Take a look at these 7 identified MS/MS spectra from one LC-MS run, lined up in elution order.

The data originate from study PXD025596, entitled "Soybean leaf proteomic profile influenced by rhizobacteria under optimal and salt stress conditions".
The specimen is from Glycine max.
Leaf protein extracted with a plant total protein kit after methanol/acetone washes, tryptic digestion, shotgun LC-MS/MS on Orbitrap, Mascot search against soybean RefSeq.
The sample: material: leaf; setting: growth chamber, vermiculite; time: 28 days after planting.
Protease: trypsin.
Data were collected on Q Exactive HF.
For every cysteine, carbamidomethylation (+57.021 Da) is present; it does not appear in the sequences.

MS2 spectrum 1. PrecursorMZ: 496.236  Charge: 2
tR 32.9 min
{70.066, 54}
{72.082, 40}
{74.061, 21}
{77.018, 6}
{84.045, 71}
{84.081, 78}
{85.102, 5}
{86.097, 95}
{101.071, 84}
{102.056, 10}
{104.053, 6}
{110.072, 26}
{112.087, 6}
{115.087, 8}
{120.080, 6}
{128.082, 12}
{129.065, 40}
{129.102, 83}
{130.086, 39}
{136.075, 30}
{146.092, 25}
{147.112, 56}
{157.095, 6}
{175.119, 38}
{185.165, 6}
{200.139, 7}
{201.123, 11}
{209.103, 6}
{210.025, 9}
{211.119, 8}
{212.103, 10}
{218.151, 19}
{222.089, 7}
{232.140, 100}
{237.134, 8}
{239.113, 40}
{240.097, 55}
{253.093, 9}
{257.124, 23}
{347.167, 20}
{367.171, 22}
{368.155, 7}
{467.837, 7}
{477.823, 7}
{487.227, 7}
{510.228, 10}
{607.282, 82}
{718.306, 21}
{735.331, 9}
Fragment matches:
- immonium P, 70.066
- immonium Q-17, 84.045
- a1, 101.071
- immonium R-17, 112.087
- immonium Y, 136.075
- y1, 175.119
- y2, 232.140
- b2-18, 239.113
- b2-17, 240.097
- b2, 257.124
- y3, 347.167
- b3-18, 367.171
- b3-17, 368.155
- precursor-18^2, 487.227
- y4, 510.228
- y5, 607.282
Proposed peptide: QQQPYDGR
How sure: 0.90
Calculated monoisotopic mass: 990.4519 Da | Matched intensity: 48%

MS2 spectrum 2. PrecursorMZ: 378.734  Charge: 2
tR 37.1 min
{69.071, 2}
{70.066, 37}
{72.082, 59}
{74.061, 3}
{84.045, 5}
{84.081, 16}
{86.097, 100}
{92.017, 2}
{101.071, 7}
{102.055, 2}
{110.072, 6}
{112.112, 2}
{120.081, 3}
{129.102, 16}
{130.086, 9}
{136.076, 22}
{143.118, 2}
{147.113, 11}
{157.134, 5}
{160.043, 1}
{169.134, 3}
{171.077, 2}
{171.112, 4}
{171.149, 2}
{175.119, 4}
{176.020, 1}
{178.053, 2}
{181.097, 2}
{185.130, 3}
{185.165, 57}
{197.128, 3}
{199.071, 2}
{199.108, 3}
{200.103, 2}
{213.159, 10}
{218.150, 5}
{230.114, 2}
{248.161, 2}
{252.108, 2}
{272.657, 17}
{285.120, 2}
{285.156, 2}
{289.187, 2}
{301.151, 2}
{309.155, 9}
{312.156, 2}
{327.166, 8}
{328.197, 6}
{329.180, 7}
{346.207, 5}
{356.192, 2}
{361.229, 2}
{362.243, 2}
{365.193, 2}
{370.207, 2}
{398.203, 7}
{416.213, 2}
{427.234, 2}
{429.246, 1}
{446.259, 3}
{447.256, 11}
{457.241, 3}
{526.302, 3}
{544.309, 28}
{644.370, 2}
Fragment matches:
- immonium P, 70.066
- immonium V, 72.082
- immonium T, 74.061
- immonium Q-17, 84.045
- immonium K-17, 84.081
- immonium L/I, 86.097
- immonium Q, 101.071
- y1-18, 129.102
- y1-17, 130.086
- y1, 147.113
- internal PT-28, 171.112
- internal PT-18, 181.097
- a2, 185.165
- internal PT, 199.108
- internal QA, 200.103
- b2, 213.159
- y2, 218.150
- internal TQ, 230.114
- y5^2, 272.657
- internal TQA, 301.151
- internal PTQ-18, 309.155
- internal PTQ, 327.166
- y3-18, 328.197
- y3-17, 329.180
- y3, 346.207
- internal PTQA, 398.203
- y4-18, 429.246
- y4, 447.256
- y5-18, 526.302
- y5, 544.309
Proposed peptide: VLPTQAK
How sure: 0.99
Calculated monoisotopic mass: 755.4541 Da | Matched intensity: 82%

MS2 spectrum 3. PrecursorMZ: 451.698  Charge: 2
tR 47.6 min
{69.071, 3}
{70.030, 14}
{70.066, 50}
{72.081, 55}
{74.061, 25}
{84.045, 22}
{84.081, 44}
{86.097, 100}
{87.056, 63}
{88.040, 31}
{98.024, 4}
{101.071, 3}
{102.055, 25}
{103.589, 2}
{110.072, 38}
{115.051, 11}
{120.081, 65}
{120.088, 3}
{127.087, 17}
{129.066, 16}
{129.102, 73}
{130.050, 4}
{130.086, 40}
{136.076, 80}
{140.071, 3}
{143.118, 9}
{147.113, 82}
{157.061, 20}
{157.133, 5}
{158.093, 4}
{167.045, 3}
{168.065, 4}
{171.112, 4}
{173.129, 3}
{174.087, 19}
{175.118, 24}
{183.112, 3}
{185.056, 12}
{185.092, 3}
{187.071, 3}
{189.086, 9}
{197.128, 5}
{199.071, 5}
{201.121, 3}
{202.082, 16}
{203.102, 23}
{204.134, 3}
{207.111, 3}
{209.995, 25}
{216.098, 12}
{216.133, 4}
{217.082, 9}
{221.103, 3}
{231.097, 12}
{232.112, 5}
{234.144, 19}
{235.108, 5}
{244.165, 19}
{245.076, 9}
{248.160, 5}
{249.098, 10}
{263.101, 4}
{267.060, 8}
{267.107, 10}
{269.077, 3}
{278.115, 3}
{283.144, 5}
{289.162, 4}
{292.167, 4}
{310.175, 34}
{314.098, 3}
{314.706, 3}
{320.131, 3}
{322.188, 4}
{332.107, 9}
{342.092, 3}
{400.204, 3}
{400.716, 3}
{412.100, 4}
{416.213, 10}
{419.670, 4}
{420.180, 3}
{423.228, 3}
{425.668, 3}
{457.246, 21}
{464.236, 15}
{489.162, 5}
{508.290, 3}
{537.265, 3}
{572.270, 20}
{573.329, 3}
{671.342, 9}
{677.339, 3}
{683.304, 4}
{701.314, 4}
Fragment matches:
- immonium E-18, 84.045
- immonium K-17, 84.081
- a1, 87.056
- immonium D, 88.040
- immonium E, 102.055
- immonium F, 120.081
- y1-18, 129.102
- y1-17, 130.086
- immonium Y, 136.076
- y1, 147.113
- a2, 174.087
- b2-17, 185.056
- b2, 202.082
- y2-18, 292.167
- y2, 310.175
- b3-17, 314.098
- internal SED, 332.107
- y3, 457.246
- y4, 572.270
- y5-18, 683.304
- y5, 701.314
Proposed peptide: NSEDFYK
How sure: 0.99
Calculated monoisotopic mass: 901.3818 Da | Matched intensity: 47%

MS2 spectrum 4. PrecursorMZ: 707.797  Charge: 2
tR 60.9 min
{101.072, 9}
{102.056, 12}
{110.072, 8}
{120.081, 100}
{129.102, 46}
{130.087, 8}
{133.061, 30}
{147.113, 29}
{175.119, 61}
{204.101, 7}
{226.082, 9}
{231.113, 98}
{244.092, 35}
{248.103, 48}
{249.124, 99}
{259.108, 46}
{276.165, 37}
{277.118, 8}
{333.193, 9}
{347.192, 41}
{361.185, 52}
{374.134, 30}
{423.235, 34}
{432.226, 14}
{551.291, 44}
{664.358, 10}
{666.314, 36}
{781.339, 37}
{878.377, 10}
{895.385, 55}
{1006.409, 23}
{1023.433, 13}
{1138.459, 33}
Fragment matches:
- immonium Q, 101.072
- a1, 102.056
- immonium F, 120.081
- y1, 175.119
- internal DQ, 244.092
- a2, 249.124
- b2-18, 259.108
- y2, 276.165
- b2, 277.118
- b3-18, 374.134
- y3, 423.235
- y4, 551.291
- y5, 666.314
- y6, 781.339
- y7-17, 878.377
- y7, 895.385
- y8-17, 1006.409
- y8, 1023.433
- y9, 1138.459
Proposed peptide: EFDQNDDQFTR
How sure: 0.99
Calculated monoisotopic mass: 1413.5797 Da | Matched intensity: 64%

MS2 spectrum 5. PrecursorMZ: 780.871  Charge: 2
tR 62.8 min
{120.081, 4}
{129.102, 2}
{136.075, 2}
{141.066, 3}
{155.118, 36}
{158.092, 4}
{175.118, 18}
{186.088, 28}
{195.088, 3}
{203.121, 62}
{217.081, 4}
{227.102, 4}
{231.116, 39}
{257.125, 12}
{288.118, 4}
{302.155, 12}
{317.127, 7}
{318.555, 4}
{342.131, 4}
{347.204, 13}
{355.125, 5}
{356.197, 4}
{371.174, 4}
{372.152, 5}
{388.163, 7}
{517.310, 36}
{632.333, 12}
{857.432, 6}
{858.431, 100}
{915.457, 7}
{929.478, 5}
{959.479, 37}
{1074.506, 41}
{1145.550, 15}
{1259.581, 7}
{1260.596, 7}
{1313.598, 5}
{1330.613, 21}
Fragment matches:
- y1-17, 158.092
- y1, 175.118
- internal AN, 186.088
- a2, 203.121
- internal DT, 217.081
- internal PE, 227.102
- b2, 231.116
- internal ANA, 257.125
- internal ADT, 288.118
- b3, 302.155
- internal MAN, 317.127
- internal PED, 342.131
- y3, 347.204
- internal ANAD, 372.152
- internal MANA, 388.163
- y5, 517.310
- y6, 632.333
- y8, 858.431
- y9, 959.479
- y10, 1074.506
- y11, 1145.550
- y12, 1259.581
- y13-17, 1313.598
- y13, 1330.613
Proposed peptide: VMANADTPEDAVTAR
How sure: 0.99
Calculated monoisotopic mass: 1559.7250 Da | Matched intensity: 84%

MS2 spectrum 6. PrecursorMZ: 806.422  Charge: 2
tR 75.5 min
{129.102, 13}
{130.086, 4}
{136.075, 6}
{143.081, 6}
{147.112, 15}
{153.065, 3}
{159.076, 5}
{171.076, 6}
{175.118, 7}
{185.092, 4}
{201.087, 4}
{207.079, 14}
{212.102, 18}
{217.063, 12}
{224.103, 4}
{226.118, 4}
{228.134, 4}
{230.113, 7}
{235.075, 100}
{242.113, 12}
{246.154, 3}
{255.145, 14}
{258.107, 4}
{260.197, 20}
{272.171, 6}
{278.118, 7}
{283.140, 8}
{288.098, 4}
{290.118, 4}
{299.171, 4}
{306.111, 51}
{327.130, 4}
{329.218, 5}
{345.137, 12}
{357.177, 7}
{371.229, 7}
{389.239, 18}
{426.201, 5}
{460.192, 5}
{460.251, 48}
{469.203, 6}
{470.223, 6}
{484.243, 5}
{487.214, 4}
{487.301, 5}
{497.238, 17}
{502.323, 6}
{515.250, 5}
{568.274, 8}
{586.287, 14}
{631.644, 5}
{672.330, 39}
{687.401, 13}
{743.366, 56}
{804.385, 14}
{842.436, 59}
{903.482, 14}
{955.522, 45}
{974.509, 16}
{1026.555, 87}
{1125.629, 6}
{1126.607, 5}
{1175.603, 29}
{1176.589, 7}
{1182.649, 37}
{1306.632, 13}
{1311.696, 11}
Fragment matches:
- b2, 143.081
- internal AS, 159.076
- y1, 175.118
- internal SP, 185.092
- internal AE, 201.087
- b3-18, 212.102
- internal GVA, 228.134
- b3, 230.113
- y2-17, 255.145
- internal AEG, 258.107
- y2, 272.171
- b4-18, 283.140
- internal SAEG, 345.137
- internal AEGV, 357.177
- y4, 460.251
- b6-18, 469.203
- b6, 487.214
- b7-18, 568.274
- b7, 586.287
- y6, 672.330
- y7, 743.366
- y8, 842.436
- y9, 955.522
- y10, 1026.555
- y11, 1125.629
- y12, 1182.649
- y13, 1311.696
Proposed peptide: AASAEGVALVAPDTSPR
How sure: 0.99
Calculated monoisotopic mass: 1610.8264 Da | Matched intensity: 52%
Probably mixed in: M[+15.9949]SAMSNATDNAIELK/2 at m/z 806.37, with y1 147.112, b2 235.075, y2 260.197, b3 306.111, y3 389.239, y4 502.323, y6 687.401, y8 903.482, y9 974.509, y12 1306.632

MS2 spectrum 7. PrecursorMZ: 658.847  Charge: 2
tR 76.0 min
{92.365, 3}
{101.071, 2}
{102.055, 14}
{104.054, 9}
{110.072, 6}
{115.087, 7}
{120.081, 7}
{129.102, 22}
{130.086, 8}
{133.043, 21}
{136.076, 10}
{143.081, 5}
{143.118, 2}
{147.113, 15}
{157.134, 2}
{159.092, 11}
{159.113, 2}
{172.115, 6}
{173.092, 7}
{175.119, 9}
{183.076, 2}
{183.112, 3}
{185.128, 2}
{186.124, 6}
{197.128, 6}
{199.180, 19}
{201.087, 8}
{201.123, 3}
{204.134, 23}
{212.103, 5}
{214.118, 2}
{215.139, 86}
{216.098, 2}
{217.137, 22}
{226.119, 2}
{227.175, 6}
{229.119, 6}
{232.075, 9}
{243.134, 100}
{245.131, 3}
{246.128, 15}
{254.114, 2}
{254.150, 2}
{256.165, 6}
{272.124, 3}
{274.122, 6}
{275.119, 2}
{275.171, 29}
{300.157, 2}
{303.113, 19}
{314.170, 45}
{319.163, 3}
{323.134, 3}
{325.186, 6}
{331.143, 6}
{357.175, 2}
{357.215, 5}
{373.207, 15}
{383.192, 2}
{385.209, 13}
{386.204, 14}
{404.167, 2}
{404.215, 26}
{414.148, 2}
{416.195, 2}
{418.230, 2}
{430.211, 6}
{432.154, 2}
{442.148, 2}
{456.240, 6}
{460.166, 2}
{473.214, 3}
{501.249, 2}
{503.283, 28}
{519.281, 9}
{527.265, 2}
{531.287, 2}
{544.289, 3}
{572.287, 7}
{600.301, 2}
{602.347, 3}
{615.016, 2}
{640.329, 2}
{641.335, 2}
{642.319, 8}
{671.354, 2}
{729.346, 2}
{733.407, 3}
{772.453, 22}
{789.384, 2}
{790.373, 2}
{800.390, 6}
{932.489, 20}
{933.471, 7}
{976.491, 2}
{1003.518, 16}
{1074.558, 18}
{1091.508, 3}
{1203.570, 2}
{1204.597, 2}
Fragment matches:
- immonium E, 102.055
- internal AA-28, 115.087
- y1-18, 129.102
- y1-17, 130.086
- immonium C(cam), 133.043
- internal AA, 143.081
- y1, 147.113
- internal EA-28, 173.092
- internal EA-18, 183.076
- y2-18, 186.124
- internal EA, 201.087
- internal VE-28, 201.123
- y2, 204.134
- a2, 215.139
- internal VE, 229.119
- internal AC, 232.075
- b2, 243.134
- internal CI-28, 246.128
- internal EAA-18, 254.114
- internal GVV, 256.165
- internal EAA, 272.124
- internal CI, 274.122
- y3, 275.171
- internal VEA, 300.157
- internal AAC, 303.113
- b3, 314.170
- internal CIG, 331.143
- internal VEAG, 357.175
- a4, 357.215
- b4, 385.209
- y4-18, 386.204
- y4, 404.215
- internal AACI, 416.195
- internal CIGV, 430.211
- internal EAAC, 432.154
- y5, 503.283
- y6, 602.347
- y8, 772.453
- y9, 932.489
- y10, 1003.518
- y11, 1074.558
Proposed peptide: LEAACIGVVEAGK
How sure: 0.99
Calculated monoisotopic mass: 1315.6806 Da | Matched intensity: 71%